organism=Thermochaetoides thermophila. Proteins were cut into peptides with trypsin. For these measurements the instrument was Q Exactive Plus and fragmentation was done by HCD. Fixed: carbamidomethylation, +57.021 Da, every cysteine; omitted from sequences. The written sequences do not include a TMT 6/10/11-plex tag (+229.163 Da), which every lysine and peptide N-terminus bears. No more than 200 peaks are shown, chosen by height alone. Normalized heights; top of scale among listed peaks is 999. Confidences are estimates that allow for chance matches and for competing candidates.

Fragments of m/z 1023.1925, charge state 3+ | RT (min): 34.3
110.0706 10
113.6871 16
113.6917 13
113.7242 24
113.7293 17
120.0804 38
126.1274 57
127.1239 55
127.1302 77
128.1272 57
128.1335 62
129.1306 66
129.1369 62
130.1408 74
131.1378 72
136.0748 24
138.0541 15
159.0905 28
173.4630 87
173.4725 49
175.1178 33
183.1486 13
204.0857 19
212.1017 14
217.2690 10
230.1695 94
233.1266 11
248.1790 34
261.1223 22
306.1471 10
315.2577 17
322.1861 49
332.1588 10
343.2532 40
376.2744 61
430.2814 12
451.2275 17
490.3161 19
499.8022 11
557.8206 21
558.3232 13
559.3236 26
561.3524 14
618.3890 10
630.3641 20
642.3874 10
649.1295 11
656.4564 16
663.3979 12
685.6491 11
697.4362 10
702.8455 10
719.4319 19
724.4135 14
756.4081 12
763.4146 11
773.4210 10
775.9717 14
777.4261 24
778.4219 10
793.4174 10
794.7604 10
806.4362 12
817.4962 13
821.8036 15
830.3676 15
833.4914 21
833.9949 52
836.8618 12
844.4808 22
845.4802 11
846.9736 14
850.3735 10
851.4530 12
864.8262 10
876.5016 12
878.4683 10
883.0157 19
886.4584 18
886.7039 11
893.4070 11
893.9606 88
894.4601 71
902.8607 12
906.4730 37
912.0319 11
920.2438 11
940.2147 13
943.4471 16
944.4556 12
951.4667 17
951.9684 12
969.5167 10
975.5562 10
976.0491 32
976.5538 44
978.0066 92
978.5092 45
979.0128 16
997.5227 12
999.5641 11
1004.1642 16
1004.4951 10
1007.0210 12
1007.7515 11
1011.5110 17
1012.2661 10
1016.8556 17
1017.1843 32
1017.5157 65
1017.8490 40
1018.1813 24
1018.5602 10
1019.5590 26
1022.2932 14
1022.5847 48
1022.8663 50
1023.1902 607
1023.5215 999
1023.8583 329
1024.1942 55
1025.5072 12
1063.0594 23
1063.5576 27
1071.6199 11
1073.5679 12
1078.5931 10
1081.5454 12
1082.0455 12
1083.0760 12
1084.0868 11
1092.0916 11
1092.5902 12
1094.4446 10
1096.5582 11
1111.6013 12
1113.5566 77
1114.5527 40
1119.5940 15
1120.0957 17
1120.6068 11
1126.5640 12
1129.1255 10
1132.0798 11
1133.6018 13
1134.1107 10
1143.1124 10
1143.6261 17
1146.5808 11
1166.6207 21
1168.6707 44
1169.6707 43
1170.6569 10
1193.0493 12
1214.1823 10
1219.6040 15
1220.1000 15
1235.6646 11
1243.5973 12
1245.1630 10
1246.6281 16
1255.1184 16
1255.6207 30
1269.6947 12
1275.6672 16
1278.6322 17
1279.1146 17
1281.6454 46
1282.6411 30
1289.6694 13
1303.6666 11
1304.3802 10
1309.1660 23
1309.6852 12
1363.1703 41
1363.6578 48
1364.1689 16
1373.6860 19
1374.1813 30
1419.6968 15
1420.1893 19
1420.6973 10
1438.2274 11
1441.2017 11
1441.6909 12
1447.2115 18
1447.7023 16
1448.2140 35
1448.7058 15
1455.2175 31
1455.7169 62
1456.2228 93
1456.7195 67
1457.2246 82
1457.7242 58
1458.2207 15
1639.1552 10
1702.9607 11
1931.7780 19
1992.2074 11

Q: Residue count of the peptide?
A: Residues: 22.

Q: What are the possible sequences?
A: ISEAFELFDSNKDGLLSYEEFR
Estimated confidence: 0.99

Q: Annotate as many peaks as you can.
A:
1023.52: precursor^3 13C
1023.19: precursor^3
1023.86: precursor^3 13C2
230.17: whole tag
978.01: b13^2
893.96: y13^2
127.13: reporter
1113.56: y9
130.14: reporter
131.14: reporter
894.46: y13^2 13C
129.13: reporter
129.14: reporter
128.13: reporter
126.13: reporter
128.13: reporter
1024.19: precursor^3 13C3
127.12: reporter
322.19: y2
1281.65: b9
978.51: b13^2 13C
1363.17: y21^2
1114.55: y9 13C
343.25: b1
120.08: Imm-F
906.47: b6
1448.21: b21^2 13C2
175.12: y1
1282.64: b9 13C
1374.18: b20^2 13C
1255.62: y19^2 13C
1063.56: b15^2 13C
559.32: b3
1019.56: b7
136.07: Imm-Y
777.43: b5
1309.17: b19^2
1063.06: b15^2
1166.62: b8
630.36: b4
1373.69: b20^2
1447.21: b21^2
1120.10: b16^2 13C
451.23: y3
315.26: a1
951.47: y14^2
1447.70: b21^2 13C
979.01: b13^2 13C2
943.45: y7
1255.12: y19^2
830.37: y6
1119.59: b16^2
1448.71: b21^2 13C3
1219.60: y18^2
1220.10: y18^2 13C
951.97: y14^2 13C
1082.05: y16^2 13C
997.52: b14-H2O^2
944.46: y7 13C
1081.55: y16^2
430.28: b2
1438.23: b21-H2O^2
1120.61: b16^2 13C2
793.42: y11^2